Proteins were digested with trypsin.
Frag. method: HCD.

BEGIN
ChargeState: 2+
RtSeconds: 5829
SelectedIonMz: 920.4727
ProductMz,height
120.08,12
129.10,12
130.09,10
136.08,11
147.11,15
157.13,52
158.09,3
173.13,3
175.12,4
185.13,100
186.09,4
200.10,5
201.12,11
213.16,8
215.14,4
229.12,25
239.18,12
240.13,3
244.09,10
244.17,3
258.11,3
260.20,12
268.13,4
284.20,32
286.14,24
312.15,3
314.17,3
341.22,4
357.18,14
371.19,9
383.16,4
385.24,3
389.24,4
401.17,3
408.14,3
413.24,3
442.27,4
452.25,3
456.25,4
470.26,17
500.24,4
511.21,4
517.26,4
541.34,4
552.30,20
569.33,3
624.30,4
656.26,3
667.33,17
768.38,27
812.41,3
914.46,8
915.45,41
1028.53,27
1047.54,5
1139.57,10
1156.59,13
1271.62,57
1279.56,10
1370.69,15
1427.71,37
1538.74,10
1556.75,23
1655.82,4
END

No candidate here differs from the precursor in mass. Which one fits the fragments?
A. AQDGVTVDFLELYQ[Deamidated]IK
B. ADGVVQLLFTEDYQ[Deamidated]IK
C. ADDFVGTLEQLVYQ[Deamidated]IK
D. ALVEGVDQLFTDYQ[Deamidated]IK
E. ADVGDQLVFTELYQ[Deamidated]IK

Choice D (ALVEGVDQLFTDYQ[Deamidated]IK). Match counts for b and y ions: 5 for A, 6 for B, 4 for C, 20 for D and 5 for E.

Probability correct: 0.99
Identified fragments: b2 at 185.13, y10 at 1271.62, a2 at 157.13, y7 at 915.45, y12 at 1427.71, b3 at 284.20, y6 at 768.38, y8 at 1028.53, int VE at 229.12, int VEG at 286.14, y13 at 1556.75, y4 at 552.30, b5 at 470.26, y5 at 667.33, y1 at 147.11, y11 at 1370.69, int DQL at 357.18, y9 at 1156.59, y2 at 260.20, y1-H2O at 129.10, immonium F at 120.08, int VE-CO at 201.12, immonium Y at 136.08, y1-NH3 at 130.09, y13-H2O at 1538.74, int DQ at 244.09, y9-NH3 at 1139.57, int LV at 213.16, a5 at 442.27, a6 at 541.34, int VEG-H2O at 268.13, int VDQL at 456.25, y3 at 389.24, y14 at 1655.82, int EGVD at 401.17, b4 at 413.24, b5-H2O at 452.25, b6 at 569.33, int DYQ[Deamidated] at 408.14, a4 at 385.24, b8 at 812.41